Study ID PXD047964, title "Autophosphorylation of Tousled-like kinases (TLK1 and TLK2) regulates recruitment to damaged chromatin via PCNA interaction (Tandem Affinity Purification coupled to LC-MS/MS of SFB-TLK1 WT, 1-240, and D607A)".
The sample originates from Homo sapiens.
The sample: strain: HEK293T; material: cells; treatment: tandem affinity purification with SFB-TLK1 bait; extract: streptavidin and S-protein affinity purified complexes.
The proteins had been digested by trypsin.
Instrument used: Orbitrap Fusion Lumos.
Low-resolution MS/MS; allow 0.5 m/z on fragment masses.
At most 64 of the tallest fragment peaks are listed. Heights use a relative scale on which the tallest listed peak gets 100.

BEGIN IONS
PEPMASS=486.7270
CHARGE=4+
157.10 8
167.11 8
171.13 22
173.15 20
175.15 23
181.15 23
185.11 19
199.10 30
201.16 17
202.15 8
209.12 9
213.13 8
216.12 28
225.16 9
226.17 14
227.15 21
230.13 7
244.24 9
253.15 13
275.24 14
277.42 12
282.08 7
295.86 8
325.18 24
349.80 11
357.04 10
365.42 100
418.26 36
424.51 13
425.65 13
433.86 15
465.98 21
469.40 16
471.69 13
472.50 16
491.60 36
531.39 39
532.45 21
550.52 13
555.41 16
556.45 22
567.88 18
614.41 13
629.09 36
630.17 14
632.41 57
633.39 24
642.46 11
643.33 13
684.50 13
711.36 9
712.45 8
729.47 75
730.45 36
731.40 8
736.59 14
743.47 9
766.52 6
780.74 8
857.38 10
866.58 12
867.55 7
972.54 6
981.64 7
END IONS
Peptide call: NEDNSQFKDHPTLNER, probability 0.99
PTMs: none; Elemental formula: C80H122N26O31; Calculated monoisotopic mass: 1942.8769 Da; Error: +1.0 ppm; Explained intensity: 52%; Bond coverage: 11 of 15; From protein: Serine/threonine-protein kinase tousled-like 1 (TLK1, Q9UKI8); Observed mass: 1942.879 Da; Peptide ends: one end was not made by the enzyme
Annotated peaks:
- 175.15: y1
- 418.26: y3
- 531.39: y4
- 632.41: y5
- 729.47: y6
- 365.42: y6++
- 866.58: y7
- 433.86: y7++
- 981.64: y8
- 555.41: y9++
- 629.09: y10++
- 736.59: y12++
- 244.24: b2
- 614.41: y5-H2O
- 226.17: b2-H2O
- 227.15: b2-NH3
- 216.12: a2
- 491.60: y8++ or y12+++
- 633.39: y5 iso1
- 730.45: y6 iso1
- 867.55: y7 iso1